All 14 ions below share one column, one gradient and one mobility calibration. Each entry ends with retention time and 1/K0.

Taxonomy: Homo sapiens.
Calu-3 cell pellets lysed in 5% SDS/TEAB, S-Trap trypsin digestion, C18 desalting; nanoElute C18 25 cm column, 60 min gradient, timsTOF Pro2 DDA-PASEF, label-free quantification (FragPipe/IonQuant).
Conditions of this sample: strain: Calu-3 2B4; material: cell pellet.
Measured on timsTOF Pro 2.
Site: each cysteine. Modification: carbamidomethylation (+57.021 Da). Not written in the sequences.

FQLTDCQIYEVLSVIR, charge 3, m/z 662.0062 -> 1/K0 0.900, RT 54.7 min
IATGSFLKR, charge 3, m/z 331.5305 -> 1/K0 0.731, RT 20.1 min
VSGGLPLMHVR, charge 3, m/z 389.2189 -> 1/K0 0.766, RT 29.3 min
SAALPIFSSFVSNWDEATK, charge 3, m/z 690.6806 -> 1/K0 0.922, RT 40.6 min
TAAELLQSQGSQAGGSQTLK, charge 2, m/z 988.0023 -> 1/K0 1.131, RT 28.2 min
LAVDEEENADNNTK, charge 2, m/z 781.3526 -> 1/K0 0.986, RT 17.4 min
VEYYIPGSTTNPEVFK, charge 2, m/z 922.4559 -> 1/K0 1.158, RT 40.4 min
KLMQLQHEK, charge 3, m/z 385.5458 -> 1/K0 0.707, RT 9.7 min
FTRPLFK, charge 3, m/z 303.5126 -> 1/K0 0.700, RT 20.1 min
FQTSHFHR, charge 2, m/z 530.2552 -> 1/K0 0.868, RT 9.2 min
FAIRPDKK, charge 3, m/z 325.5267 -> 1/K0 0.694, RT 10.5 min
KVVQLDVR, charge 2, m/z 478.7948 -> 1/K0 0.824, RT 17.1 min
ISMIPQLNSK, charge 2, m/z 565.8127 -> 1/K0 0.882, RT 35.5 min
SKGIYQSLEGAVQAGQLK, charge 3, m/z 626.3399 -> 1/K0 0.921, RT 37.5 min